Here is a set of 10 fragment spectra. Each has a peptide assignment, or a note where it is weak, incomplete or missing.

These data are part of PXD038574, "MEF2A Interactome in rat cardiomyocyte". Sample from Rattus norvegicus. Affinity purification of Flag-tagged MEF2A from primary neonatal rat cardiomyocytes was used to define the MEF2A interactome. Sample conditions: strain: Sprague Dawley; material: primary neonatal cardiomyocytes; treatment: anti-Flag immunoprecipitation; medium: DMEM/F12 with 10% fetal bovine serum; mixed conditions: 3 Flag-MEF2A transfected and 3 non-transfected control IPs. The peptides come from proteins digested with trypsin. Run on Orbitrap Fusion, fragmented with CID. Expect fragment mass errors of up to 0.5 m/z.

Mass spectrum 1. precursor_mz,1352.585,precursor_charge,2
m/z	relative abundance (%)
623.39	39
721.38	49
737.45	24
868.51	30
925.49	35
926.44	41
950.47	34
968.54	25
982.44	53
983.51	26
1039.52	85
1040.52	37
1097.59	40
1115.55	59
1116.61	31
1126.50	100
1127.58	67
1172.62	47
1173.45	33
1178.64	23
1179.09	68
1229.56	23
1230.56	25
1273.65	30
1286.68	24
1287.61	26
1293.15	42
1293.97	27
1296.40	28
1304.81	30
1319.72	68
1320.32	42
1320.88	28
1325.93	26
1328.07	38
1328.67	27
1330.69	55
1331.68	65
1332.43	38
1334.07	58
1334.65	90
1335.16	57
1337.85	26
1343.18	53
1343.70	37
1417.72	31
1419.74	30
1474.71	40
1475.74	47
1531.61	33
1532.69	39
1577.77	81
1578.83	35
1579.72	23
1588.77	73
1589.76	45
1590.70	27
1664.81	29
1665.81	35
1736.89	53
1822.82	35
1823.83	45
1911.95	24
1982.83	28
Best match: [iTRAQ8plex]-GGGFGGGSSFGGGSGFSGGGFGGGGFGGGR via the M+1 peak
Estimated probability: 40%
What each peak is: y(14) = 1126.50 | y(13) = 1039.52 | b(16) = 1577.77 | y(20) = 1588.77 | y(14) M+1 = 1127.58 | b(10) = 1115.55 | y(16) = 1330.69 | y(12) = 982.44 | prec-H2O++ = 1343.18 | y(9) = 721.38 | b(11) = 1172.62 | y(20) M+1 = 1589.76 | y(22) M+1 = 1823.83 | y(18) = 1474.71 | b(10)-H2O = 1097.59 | y(19) M+1 = 1532.69 | b(4) = 623.39 | y(13) M+1 = 1040.52 | y(22) = 1822.82 | b(17) M+1 = 1665.81 | b(16) M+1 = 1578.83 | y(11) = 925.49 | b(9)-H2O = 950.47 | b(11) M+1 = 1173.45 | y(19) = 1531.61 | y(17) = 1417.72 | b(10) M+1 = 1116.61 | y(15) = 1273.65 | y(10) = 868.51 | b(17) = 1664.81 | b(21) = 1982.83 | y(12) M+1 = 983.51 | b(9) = 968.54 | b(13) = 1286.68 | b(6) = 737.45 | b(12) = 1229.56

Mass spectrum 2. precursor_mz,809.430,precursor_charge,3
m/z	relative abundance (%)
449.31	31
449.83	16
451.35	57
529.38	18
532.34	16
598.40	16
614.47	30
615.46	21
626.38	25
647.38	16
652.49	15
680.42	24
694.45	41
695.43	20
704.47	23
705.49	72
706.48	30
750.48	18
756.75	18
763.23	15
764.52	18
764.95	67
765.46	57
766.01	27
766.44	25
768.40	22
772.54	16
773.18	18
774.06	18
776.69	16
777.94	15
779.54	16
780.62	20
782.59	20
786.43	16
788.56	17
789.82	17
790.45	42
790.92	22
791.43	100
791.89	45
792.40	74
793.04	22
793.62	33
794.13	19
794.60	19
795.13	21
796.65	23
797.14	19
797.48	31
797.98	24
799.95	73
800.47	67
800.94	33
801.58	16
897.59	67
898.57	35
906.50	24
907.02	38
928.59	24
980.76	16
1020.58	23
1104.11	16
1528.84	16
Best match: [iTRAQ8plex]-INPADIDLENEPWYK[iTRAQ8plex] via the M+1 peak
Estimated probability: 90%
Other candidates: [iTRAQ8plex]-INPADIDLEN[Deamidated]EPWYK[iTRAQ8plex] (10%)
A deamidated peptide is hard to tell from a heavier isotope of the unmodified one.
What each peak is under the best match: b(11)++ = 764.95 | y(3) = 800.47 | y(4) = 897.59 | y(1) = 451.35 | y(4) M+1 = 898.57 | y(4)++ = 449.31 | y(2) = 614.47 | y(7)-H2O++ = 626.38 | b(6) = 928.59 | b(13)++ = 906.50 | y(3)-H2O = 782.59 | y(10)-H2O++ = 797.14 | b(11) = 1528.84 | b(2) = 532.34

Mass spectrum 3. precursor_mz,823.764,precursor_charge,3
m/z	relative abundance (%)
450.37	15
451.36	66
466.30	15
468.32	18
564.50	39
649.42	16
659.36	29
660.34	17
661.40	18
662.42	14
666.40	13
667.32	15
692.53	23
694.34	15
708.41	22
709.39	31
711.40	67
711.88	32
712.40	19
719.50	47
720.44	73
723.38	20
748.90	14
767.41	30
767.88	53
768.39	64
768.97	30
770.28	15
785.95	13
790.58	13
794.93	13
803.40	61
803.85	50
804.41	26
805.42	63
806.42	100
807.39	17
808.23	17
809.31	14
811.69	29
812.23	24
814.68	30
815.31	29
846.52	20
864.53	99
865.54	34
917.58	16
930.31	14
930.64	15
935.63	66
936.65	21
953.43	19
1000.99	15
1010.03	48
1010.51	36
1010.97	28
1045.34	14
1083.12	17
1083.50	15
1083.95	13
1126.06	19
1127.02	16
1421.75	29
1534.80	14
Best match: [iTRAQ8plex]-MFAIYDGFDGLAN[Deamidated]GQIK[iTRAQ8plex]
Estimated probability: 95%
What each peak is: y(5) = 864.53 | b(10)++ = 711.40 | y(1) = 451.36 | y(6) = 935.63 | b(12)++ = 803.40 | b(11)++ = 767.88 | b(16)++ = 1010.03 | y(2) = 564.50 | y(5) M+1 = 865.54 | b(10) = 1421.75 | y(3) = 692.53 | y(6) M+1 = 936.65 | y(5)-H2O = 846.52 | b(15)++ = 953.43 | y(6)++ = 468.32 | y(6)-H2O = 917.58 | b(5) = 930.64 | b(11) = 1534.80

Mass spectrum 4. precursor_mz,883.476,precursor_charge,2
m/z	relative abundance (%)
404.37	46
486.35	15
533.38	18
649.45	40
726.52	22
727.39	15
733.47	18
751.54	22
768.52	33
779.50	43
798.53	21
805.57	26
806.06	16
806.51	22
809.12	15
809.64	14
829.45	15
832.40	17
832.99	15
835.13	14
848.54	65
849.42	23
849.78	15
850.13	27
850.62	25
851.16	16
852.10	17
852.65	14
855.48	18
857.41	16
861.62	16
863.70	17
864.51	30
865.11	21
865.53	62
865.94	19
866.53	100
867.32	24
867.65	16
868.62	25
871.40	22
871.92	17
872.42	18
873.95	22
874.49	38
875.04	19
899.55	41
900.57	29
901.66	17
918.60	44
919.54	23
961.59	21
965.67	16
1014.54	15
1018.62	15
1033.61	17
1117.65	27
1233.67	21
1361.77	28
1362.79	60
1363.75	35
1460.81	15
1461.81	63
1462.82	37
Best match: unassigned

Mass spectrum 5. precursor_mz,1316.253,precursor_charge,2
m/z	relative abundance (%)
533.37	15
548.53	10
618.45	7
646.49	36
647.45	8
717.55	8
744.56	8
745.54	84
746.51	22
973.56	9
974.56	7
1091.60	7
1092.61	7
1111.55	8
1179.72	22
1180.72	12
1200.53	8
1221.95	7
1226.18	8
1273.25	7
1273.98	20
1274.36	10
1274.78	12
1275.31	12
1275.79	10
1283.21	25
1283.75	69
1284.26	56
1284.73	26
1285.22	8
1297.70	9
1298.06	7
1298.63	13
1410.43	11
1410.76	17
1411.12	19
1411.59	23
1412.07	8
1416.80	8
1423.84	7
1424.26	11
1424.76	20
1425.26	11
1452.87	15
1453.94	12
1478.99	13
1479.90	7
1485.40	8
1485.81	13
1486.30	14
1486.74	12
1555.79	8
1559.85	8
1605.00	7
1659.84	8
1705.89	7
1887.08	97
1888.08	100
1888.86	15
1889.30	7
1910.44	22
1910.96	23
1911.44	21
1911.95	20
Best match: [iTRAQ8plex]-VELVPPTLGEIPTAIQSMK[iTRAQ8plex]
Estimated probability: 45%
What each peak is: y(15) M+1 = 1888.08 | y(15) = 1887.08 | b(4) = 745.54 | b(3) = 646.49 | y(8) = 1179.72 | b(4) M+1 = 746.51 | b(2) = 533.37 | b(11) = 1452.87 | y(11) = 1478.99 | b(11) M+1 = 1453.94 | y(8) M+1 = 1180.72 | a(4) = 717.55 | b(3) M+1 = 647.45 | y(11) M+1 = 1479.90 | a(3) = 618.45

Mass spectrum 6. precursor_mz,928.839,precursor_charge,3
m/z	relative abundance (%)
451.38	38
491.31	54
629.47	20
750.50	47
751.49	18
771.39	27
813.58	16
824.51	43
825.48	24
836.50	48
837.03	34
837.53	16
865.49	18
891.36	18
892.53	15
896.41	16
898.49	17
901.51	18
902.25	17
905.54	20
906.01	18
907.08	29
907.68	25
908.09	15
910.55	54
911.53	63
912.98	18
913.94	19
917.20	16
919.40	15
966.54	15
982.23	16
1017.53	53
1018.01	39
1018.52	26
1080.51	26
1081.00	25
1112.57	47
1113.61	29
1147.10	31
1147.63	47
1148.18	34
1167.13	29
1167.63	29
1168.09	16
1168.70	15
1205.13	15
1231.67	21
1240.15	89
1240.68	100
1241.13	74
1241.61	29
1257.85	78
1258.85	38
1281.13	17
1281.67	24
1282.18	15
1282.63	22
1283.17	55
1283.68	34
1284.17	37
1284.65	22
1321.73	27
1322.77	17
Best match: [iTRAQ8plex]-ADTQTYQPYNK[iTRAQ8plex]DWIK[iTRAQ8plex] via the M+1 peak
Estimated probability: 80%
What each peak is: b(2) = 491.31 | b(12)++ = 1017.53 | y(8)++ = 836.50 | y(3) = 750.50 | b(7) = 1112.57 | y(1) = 451.38 | y(13)++ = 1147.10 | b(7) M+1 = 1113.61 | b(14)++ = 1167.13 | y(3) M+1 = 751.49 | y(4) = 865.49 | y(10)++ = 982.23 | y(14)++ = 1205.13 | b(6)-H2O = 966.54

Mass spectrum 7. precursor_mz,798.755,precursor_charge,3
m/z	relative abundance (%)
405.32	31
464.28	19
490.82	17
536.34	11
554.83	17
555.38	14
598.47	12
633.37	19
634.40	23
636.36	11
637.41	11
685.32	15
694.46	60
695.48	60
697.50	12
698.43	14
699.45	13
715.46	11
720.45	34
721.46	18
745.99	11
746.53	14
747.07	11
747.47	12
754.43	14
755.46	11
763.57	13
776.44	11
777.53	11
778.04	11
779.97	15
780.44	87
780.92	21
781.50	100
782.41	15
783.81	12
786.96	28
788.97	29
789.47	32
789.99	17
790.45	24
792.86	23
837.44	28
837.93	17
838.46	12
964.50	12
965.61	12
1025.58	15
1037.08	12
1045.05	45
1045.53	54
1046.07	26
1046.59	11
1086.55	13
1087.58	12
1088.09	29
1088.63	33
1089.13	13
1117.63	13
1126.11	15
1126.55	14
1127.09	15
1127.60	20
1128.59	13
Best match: [iTRAQ8plex]-NK[iTRAQ8plex]EQGTYEDFVEGLR via the M+1 peak
Estimated probability: 45%
Other candidates: [iTRAQ8plex]-NK[iTRAQ8plex]EQ[Deamidated]GTYEDFVEGLR (30%); [iTRAQ8plex]-N[Deamidated]K[iTRAQ8plex]EQGTYEDFVEGLR (10%)
What each peak is under the best match: y(6) = 720.45 | b(9)++ = 837.44 | y(9) = 1127.60 | y(6) M+1 = 721.46 | b(3)++ = 490.82 | b(4)++ = 554.83 | b(8)++ = 779.97 | y(9) M+1 = 1128.59 | y(8) = 964.50 | b(7)++ = 715.46

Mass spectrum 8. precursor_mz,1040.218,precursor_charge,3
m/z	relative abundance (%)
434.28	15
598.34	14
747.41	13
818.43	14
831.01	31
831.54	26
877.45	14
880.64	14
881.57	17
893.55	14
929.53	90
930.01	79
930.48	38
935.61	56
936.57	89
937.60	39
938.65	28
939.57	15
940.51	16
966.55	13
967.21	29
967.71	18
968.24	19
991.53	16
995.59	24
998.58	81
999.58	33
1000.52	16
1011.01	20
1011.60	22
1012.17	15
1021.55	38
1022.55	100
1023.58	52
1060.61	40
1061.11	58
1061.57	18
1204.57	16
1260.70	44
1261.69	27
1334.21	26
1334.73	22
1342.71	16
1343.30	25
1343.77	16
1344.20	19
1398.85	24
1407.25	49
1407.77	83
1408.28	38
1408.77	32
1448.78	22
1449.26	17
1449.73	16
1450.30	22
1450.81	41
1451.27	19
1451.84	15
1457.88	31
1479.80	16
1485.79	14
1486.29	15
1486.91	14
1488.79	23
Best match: [iTRAQ8plex]-EALEYK[iTRAQ8plex]DREDYVPYTGEK[iTRAQ8plex] via the M+1 peak
Estimated probability: 40%
What each peak is: b(10)++ = 929.53 | y(6) = 998.58 | y(8) = 1260.70 | b(12)++ = 1060.61 | y(6) M+1 = 999.58 | y(11)++ = 831.01 | b(7) = 1457.88 | y(8) M+1 = 1261.69 | b(11)++ = 1011.01 | b(6) or y(17)++ = 1342.71 | b(1) = 434.28 | b(4) = 747.41

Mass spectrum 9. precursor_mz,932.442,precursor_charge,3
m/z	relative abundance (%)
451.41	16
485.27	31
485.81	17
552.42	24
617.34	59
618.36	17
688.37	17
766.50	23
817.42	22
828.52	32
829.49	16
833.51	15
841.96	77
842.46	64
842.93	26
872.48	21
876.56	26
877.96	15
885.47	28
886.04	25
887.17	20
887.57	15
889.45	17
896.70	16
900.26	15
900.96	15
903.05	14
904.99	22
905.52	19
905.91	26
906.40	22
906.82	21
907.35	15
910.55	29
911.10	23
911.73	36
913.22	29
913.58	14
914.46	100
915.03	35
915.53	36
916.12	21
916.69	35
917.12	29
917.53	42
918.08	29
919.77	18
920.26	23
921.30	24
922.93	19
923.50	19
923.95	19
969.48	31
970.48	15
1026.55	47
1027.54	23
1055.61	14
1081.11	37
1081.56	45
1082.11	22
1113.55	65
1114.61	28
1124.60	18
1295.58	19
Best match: [iTRAQ8plex]-NVMSAFGLTDDQVSGPPSAPTEDR
Estimated probability: 90%
What each peak is: b(13)++ = 841.96 | y(11) = 1113.55 | y(5) = 617.34 | y(10) = 1026.55 | b(19)-H2O++ = 1081.11 | y(9)++ = 485.27 | y(9) = 969.48 | b(14)++ = 885.47 | y(11) M+1 = 1114.61 | y(10) M+1 = 1027.54 | y(8) = 872.48 | b(8) = 1124.60 | y(6) = 688.37 | y(5) M+1 = 618.36 | y(9) M+1 = 970.48

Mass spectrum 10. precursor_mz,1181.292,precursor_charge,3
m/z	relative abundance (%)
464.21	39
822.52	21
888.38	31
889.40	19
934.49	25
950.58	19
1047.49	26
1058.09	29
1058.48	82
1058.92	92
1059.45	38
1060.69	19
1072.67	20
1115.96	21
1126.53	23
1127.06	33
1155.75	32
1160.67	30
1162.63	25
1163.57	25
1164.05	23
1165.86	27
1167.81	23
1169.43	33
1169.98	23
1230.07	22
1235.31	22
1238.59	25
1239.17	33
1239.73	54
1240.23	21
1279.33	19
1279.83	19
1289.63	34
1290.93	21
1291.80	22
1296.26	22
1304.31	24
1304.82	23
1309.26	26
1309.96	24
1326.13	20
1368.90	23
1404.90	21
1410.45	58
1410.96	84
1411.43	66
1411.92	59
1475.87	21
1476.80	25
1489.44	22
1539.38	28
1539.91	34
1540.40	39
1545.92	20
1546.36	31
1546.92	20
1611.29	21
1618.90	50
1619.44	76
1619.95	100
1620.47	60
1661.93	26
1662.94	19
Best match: [iTRAQ8plex]-FLEQQNQVLQ[Deamidated]TK[iTRAQ8plex]WELLQQVN[Deamidated]TSTR
Estimated probability: 45%
Other candidates: [iTRAQ8plex]-FLEQQNQVLQTK[iTRAQ8plex]WELLQQVN[Deamidated]TSTR via the M+1 peak (40%); [iTRAQ8plex]-FLEQQNQVLQ[Deamidated]TK[iTRAQ8plex]WELLQQ[Deamidated]VNTSTR (5%)
What each peak is under the best match: y(18)++ = 1239.73 | y(4) = 464.21 | b(20)++ = 1539.91 | y(11) = 1289.63 | b(13)++ = 1127.06 | y(10) = 1160.67 | y(9) = 1047.49 | y(8) = 934.49 | b(16)++ = 1304.82 | b(17)++ = 1368.90 | y(16)++ = 1126.53 | b(8) = 1291.80 | y(22)++ = 1489.44 | b(9) = 1404.90 | b(4) = 822.52 | y(12) = 1475.87 | y(23)++ = 1545.92 | b(5) = 950.58